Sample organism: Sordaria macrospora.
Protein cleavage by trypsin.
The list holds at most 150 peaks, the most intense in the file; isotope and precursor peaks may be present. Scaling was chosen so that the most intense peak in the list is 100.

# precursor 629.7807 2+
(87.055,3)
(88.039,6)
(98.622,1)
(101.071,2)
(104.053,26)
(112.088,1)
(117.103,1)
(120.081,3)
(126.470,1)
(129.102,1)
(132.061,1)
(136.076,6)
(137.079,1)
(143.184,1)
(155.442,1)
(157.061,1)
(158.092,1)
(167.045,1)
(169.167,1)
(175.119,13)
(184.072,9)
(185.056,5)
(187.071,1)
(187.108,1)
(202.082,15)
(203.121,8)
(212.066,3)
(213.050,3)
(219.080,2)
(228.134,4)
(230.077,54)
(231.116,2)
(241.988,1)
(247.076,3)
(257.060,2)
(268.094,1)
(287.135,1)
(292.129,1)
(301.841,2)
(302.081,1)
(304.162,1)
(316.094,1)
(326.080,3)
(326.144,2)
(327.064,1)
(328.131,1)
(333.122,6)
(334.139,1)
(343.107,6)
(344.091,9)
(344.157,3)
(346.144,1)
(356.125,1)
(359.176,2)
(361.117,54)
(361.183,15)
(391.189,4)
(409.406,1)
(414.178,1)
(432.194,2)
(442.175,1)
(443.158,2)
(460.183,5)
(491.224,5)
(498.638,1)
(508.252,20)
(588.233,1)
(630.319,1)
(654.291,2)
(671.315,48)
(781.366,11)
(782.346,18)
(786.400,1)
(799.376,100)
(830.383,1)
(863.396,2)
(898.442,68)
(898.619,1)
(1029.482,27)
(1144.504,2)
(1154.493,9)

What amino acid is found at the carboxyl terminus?
Residue: arginine (R).

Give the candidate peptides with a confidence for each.
NDMVQYFGER, 99%

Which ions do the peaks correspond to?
{"175.119": "y1+", "304.162": "y2+", "361.183": "y3+", "508.252": "y4+", "671.315": "y5+", "799.376": "y6+", "898.442": "y7+", "1029.482": "y8+", "1144.504": "y9+", "230.077": "b2+", "361.117": "b3+", "460.183": "b4+", "158.092": "y1-NH3+", "287.135": "y2-NH3+", "344.157": "y3-NH3+", "491.224": "y4-NH3+", "654.291": "y5-NH3+", "781.366": "y6-H2O+", "782.346": "y6-NH3+", "391.189": "y6-H2O++", "212.066": "b2-H2O+", "213.050": "b2-NH3+", "343.107": "b3-H2O+", "344.091": "b3-NH3+", "442.175": "b4-H2O+", "443.158": "b4-NH3+", "87.055": "a1+", "202.082": "a2+", "333.122": "a3+", "432.194": "a4+", "187.071": "GE internal", "203.121": "MV-CO internal", "219.080": "DM-CO internal", "228.134": "VQ internal", "231.116": "MV internal", "247.076": "DM internal", "292.129": "QY internal", "334.139": "FGE internal", "346.144": "DMV internal", "359.176": "MVQ internal", "88.039": "imm D", "101.071": "imm Q", "104.053": "imm M", "112.088": "imm R-NH3", "120.081": "imm F", "136.076": "imm Y", "137.079": "imm Y M+1"}

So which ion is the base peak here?
m/z 799.376 = y6+; the last 6 residues (QYFGER), charge 1+.

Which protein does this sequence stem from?
5-methyltetrahydropteroyltriglutamate--homocysteine S-methyltransferase (SMACR_05345, A0A8S8ZWH3), residues 498 to 507.

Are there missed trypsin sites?
Count: 0.

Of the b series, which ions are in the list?
b2, b3 and b4.